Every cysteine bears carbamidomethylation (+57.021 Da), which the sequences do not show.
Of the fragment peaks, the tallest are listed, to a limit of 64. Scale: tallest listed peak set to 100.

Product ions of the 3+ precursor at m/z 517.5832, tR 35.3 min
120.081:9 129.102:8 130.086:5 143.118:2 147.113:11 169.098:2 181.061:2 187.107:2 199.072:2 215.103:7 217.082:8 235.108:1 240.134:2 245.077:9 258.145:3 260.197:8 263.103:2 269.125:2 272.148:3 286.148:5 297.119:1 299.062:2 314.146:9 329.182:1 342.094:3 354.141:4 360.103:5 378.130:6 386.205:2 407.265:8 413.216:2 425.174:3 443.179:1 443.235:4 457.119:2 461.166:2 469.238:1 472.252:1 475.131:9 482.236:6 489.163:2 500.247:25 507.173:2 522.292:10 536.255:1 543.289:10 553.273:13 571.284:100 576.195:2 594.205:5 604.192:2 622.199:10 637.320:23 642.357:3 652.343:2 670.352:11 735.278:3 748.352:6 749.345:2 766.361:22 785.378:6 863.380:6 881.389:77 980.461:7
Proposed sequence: KEGGAGAVDEDDFIK [0.99]
Monoisotopic mass: 1549.7260 Da
Cleavages seen: 10 of 14
Protein match: CLIP-associating protein 2 (CLASP2, O75122)
Residues: 58-72
Observed mass: 1549.728 Da
Order not shown by the fragments: K1-E2, G3-G6
Assignments: 120.081 is immonium F, 129.102 is y(1)-18, 130.086 is y(1)-17, 147.113 is y(1), 187.107 is internal VD-28, 215.103 is internal VD, 217.082 is internal DE-28, 235.108 is internal DF-28, 240.134 is b(2)-18, 245.077 is internal DE, 258.145 is b(2), 260.197 is y(2), 263.103 is internal DF, 286.148 is b(7)(2+), 342.094 is internal DED-18, 360.103 is internal DED, 378.130 is internal DDF, 407.265 is y(3), 472.252 is a(6), 475.131 is internal DEDD, 482.236 is b(6)-18, 500.247 is b(6), 507.173 is internal EDDF, 522.292 is y(4), 543.289 is a(7), 553.273 is b(7)-18, 571.284 is b(7), 637.320 is y(5), 642.357 is a(8), 652.343 is b(8)-18, 670.352 is b(8), 748.352 is y(6)-18, 766.361 is y(6), 785.378 is b(9), 863.380 is y(7)-18, 881.389 is y(7), 980.461 is y(8)

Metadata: The sample under study is from Homo sapiens. The experiment used HCD for fragmentation.